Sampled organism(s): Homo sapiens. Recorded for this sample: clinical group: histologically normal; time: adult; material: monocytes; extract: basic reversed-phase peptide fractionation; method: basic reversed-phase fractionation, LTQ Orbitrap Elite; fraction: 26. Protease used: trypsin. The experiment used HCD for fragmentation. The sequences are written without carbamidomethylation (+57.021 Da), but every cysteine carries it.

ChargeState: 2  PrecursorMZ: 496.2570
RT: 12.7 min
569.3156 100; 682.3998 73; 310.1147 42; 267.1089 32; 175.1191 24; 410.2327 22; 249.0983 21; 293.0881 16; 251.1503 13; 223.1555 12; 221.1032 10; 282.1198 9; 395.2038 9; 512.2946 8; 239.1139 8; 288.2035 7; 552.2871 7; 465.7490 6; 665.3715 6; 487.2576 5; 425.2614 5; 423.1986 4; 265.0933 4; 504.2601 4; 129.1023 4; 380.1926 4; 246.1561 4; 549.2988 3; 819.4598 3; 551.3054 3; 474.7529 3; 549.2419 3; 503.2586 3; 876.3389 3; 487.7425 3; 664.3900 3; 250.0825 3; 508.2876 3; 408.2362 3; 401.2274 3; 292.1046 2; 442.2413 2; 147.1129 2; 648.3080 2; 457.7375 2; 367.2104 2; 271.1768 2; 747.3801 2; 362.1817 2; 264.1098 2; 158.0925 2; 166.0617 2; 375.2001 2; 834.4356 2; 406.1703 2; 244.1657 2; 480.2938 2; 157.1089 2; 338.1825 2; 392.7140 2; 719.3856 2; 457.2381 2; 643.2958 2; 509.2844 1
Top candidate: [Carbamyl]-EHLGSHIR - 99%
Chemical formula: C41H66N16O13; Error: -0.1 ppm; Matched intensity: 68%; Cleavages seen: 7 of 7; Protein: Pro-interleukin-16 (IL16, Q14005); Residues: 824-831; Order taken from the database: none
Fragment annotation:
m/z 569.32: y5
m/z 682.40: y6
m/z 310.11: b2
m/z 175.12: y1
m/z 410.23: y7++
m/z 251.15: HL internal
m/z 223.16: HL-CO internal
m/z 282.12: a2
m/z 395.20: a3
m/z 512.29: y4
m/z 288.20: y2
m/z 552.29: y5-NH3
m/z 665.37: y6-NH3
m/z 425.26: y3
m/z 423.20: b3
m/z 819.46: y7
m/z 551.31: y5-H2O
m/z 549.24: b5-H2O
m/z 487.74: prec-NH3++
m/z 664.39: y6-H2O
m/z 408.24: y3-NH3
m/z 401.23: y7-H2O++
m/z 292.10: b2-H2O
m/z 271.18: y2-NH3
m/z 158.09: y1-NH3
m/z 157.11: y1-H2O
m/z 338.18: SHI internal